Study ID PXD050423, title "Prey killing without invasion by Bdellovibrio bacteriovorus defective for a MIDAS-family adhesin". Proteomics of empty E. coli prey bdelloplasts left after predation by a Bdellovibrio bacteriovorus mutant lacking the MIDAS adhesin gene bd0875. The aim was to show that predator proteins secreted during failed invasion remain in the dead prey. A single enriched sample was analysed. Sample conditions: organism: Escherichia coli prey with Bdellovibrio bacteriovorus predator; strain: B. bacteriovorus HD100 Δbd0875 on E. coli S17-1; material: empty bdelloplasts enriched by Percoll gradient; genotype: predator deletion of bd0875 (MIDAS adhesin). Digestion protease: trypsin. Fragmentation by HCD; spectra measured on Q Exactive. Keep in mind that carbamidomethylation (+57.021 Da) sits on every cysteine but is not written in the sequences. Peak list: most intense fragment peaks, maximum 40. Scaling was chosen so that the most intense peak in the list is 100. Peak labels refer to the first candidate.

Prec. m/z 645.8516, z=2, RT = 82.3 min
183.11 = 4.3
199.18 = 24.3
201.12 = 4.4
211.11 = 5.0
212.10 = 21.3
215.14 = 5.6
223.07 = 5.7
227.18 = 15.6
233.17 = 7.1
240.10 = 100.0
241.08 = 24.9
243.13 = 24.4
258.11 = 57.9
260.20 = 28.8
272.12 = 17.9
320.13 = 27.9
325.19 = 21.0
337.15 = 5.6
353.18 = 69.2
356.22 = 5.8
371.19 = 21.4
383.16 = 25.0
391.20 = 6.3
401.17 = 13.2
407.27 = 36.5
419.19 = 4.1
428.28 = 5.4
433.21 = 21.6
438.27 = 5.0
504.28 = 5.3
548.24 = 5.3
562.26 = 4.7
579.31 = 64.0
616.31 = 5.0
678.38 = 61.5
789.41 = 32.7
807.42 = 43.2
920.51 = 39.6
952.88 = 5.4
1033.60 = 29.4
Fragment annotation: 260.20 y(2), 407.27 y(3), 579.31 y(5), 678.38 y(6), 807.42 y(7), 920.51 y(8), 1033.60 y(9), 258.11 b(2), 371.19 b(3), 504.28 y(4)-H2O, 789.41 y(7)-H2O, 240.10 b(2)-H2O, 241.08 b(2)-NH3, 353.18 b(3)-H2O, 199.18 int(LL-CO), 215.14 int(LE-CO), 227.18 int(LL), 243.13 int(LE), 272.12 int(VGD), 320.13 int(GDF), 356.22 int(LLE), 401.17 int(EVGD), 419.19 int(VGDF), 433.21 int(GDFL)
Matches: {"EQLLEVGDFLK": "99%"}
PTMs: none; Formula: C59H95N13O19; Monoisotopic mass: 1289.6867 Da; Precursor error: +1.5 ppm; Cleavages seen: 7 of 10; Precursor neutral mass: 1289.689 Da; Stretches of unproven order: E1-Q2, G7-D8, L10-K11